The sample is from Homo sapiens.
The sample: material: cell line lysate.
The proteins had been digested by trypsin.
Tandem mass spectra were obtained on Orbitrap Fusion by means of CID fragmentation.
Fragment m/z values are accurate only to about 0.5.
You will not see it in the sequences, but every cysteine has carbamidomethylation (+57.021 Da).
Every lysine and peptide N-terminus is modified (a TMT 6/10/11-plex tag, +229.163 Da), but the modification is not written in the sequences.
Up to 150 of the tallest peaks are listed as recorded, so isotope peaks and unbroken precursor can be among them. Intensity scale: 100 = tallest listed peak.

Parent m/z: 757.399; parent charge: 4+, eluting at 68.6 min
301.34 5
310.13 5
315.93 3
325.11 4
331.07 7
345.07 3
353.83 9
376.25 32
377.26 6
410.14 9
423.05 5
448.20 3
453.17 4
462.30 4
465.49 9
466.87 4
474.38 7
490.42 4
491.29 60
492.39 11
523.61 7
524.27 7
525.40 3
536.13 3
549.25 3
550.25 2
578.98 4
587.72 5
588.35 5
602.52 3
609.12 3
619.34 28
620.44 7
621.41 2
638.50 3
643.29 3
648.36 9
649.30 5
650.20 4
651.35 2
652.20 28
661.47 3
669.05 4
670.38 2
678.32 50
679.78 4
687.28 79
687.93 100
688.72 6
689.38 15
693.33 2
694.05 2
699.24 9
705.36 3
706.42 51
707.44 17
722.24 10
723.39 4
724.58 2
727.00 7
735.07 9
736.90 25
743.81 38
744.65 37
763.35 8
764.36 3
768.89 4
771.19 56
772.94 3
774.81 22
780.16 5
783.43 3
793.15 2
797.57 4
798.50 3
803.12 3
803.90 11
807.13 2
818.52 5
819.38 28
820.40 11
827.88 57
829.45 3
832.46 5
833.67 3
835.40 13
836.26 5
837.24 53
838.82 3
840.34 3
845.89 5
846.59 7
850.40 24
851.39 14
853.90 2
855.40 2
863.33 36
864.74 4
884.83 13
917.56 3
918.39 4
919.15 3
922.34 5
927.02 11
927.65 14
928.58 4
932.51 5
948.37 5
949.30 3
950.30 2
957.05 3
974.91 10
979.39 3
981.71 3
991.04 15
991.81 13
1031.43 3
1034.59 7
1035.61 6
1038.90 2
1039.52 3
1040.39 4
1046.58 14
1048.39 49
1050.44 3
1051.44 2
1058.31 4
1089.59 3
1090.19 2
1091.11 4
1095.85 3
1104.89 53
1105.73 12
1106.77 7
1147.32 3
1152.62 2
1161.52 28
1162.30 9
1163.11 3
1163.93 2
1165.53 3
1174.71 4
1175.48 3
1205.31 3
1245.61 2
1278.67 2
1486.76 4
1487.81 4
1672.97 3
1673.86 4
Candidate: AFTVDSPVQQALWCDFIISQDK (99%)
Modifications: only the fixed ones
Share of listed intensity explained: 58%
Bonds covered: 18 of 21
Protein's organism: Homo sapiens
Explained peaks: b11++ 687.28, y2 491.29, y11++ or b13-H2O++ 827.88, y10++ 771.19, b17++ 1104.89, b13++ 837.24, y4 706.42, b11-H2O++ or y9++ 678.32, b16++ 1048.39, b12++ 743.81, y12++ 863.33, y1 376.25, b18++ 1161.52, y5 819.38, y3 619.34, b6 850.40, y4 M+1 707.44, y4-NH3 689.38, y14++ 991.04, b8 1046.58, b6 M+1 851.39, y5 M+1 820.40, y13++ 927.02, y2 M+1 492.39, b15++ 974.91, b12-H2O++ 735.07, y5++ 410.14, y4++ 353.83, b4 648.36, b5 763.35, y3 M+1 620.44, y1 M+1 377.26, b6-H2O 832.46, y6 932.51, b12 M+1 1487.81, b12 1486.76, b2 448.20, b3 549.25, b13 1672.97, b5 M+1 764.36